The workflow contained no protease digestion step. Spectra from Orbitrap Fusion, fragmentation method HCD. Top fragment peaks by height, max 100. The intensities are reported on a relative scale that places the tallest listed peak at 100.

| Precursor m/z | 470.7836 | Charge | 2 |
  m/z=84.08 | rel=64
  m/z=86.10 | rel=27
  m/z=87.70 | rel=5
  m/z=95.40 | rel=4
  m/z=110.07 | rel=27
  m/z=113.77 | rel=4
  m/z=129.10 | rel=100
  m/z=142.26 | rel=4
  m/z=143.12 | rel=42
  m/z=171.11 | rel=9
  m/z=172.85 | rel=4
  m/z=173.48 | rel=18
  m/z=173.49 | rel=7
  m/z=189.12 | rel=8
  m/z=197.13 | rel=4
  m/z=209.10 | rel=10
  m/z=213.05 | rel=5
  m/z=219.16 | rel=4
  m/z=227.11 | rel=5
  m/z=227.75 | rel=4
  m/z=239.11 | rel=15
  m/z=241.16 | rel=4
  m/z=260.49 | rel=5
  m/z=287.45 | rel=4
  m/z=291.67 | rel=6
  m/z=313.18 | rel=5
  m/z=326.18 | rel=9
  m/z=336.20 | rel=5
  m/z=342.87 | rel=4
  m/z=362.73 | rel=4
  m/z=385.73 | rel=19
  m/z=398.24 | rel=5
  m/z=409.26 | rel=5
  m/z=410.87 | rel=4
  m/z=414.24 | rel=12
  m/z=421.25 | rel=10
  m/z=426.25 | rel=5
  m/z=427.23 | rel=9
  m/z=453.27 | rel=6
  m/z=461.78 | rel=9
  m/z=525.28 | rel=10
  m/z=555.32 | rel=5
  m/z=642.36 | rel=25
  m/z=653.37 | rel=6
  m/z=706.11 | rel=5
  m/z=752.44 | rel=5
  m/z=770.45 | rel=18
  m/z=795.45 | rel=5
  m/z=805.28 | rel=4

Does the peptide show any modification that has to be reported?
No, nothing to report.

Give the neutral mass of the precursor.
939.553 Da. Working: subtract the proton mass 1.00728 from the m/z, then multiply by 2.

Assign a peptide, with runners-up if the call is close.
GLKSKTHAV, probability 0.99

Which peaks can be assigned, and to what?
imm K-17 at 84.08; a2 at 143.12; imm L/I at 86.10; imm H at 110.07; y6 at 642.36; y7(2+) at 385.73; y7 at 770.45; y3 at 326.18; y4 at 427.23; prec-18(2+) at 461.78; b2 at 171.11; y2 at 189.12; y5 at 555.32; b7 at 752.44

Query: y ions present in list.
y2, y3, y4, y5, y6 and y7.

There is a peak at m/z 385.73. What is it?
m/z 385.73 is assigned as y7(2+), that is, the last 7 residues (KSKTHAV), charge 2+.

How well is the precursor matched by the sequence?
The theoretical value, m/z 470.7824, yields a relative error of +2.6 ppm.

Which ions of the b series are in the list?
b2 and b7.